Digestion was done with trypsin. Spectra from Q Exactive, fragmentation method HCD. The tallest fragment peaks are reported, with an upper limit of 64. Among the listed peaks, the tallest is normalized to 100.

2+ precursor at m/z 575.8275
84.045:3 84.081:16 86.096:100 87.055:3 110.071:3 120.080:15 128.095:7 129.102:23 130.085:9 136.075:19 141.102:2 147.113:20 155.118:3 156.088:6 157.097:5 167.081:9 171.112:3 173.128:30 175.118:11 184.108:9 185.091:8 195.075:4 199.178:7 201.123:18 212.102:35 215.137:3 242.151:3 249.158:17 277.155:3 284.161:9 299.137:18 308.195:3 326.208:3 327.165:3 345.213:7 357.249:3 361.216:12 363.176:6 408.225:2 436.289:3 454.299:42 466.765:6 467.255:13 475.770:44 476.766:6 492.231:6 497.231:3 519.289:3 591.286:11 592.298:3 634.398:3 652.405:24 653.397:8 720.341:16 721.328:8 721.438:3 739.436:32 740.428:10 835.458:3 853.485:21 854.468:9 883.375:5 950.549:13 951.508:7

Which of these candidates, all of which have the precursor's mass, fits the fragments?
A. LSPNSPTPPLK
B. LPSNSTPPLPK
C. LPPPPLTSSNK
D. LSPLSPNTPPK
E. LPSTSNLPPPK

A, which is LSPNSPTPPLK. b and y ions that find a matching peak: 10 for A, 7 for B, 3 for C, 6 for D and 3 for E.

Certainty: secure, 99%
Labelled peaks:
Imm-L/I: 86.096
y9++: 475.770
y4: 454.299
int PN: 212.102
y7: 739.436
a2: 173.128
y6: 652.405
y1-H2O: 129.102
y8: 853.485
y1: 147.113
b2: 201.123
int SPN: 299.137
Imm-K-NH3: 84.081
y9-NH3++: 467.255
y9: 950.549
y7-H2O++: 361.216
y1-NH3: 130.085
int PN-CO: 184.108
int SP-H2O: 167.081
int SP: 185.091
y9-H2O++: 466.765
int SP-CO: 157.097
y3: 357.249
y6-H2O: 634.398
Imm-N: 87.055
int PPL: 308.195
y7-H2O: 721.438
y8-H2O: 835.458
y10++: 519.289